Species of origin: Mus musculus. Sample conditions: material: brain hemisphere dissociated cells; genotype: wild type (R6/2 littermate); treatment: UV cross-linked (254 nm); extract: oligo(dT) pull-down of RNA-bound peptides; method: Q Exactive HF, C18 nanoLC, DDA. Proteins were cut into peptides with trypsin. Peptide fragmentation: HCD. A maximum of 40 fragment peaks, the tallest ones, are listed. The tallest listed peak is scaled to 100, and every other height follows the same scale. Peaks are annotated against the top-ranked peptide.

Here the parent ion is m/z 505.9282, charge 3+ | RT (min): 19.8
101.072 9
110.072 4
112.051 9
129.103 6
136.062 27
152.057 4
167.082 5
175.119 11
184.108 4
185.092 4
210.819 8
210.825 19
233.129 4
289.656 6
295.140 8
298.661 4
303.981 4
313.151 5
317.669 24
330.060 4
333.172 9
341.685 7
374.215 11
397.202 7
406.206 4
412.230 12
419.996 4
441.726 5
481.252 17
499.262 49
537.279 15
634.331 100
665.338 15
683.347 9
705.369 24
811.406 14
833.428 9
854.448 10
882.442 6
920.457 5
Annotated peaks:
634.33: y(5)
499.26: b(5)
705.37: y(6)
317.67: y(5)²⁺
481.25: b(5)-H2O
537.28: y(4)
665.34: b(7)-H2O
811.41: b(8)
412.23: b(4)
374.22: y(3)
175.12: y(1)
854.45: a(9)
833.43: y(7)
683.35: b(7)
101.07: Q immonium
333.17: b(7)-H2O²⁺
295.14: internal PSQ-H2O
397.20: b(8)-H2O²⁺
882.44: b(9)
289.66: b(6)-H2O²⁺
167.08: internal SP-H2O
313.15: internal PSQ
920.46: y(8)
441.73: b(9)²⁺
185.09: internal SP
406.21: b(8)²⁺
298.66: b(6)²⁺
Potential peptides:
- RSPASPSQAPYAQR [near certain]
PTMs: none
Molecular formula: C64H102N22O21
Calculated mass: 1514.7590 Da
Error: +2.5 ppm
Explained intensity: 79%
Bonds covered: 9 of 13
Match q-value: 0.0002
Source protein: Cytoplasmic polyadenylation element-binding protein 3 (Cpeb3, Q7TN99)
Residues: 193-206
Taxon: Mus musculus
Measured neutral mass: 1514.763 Da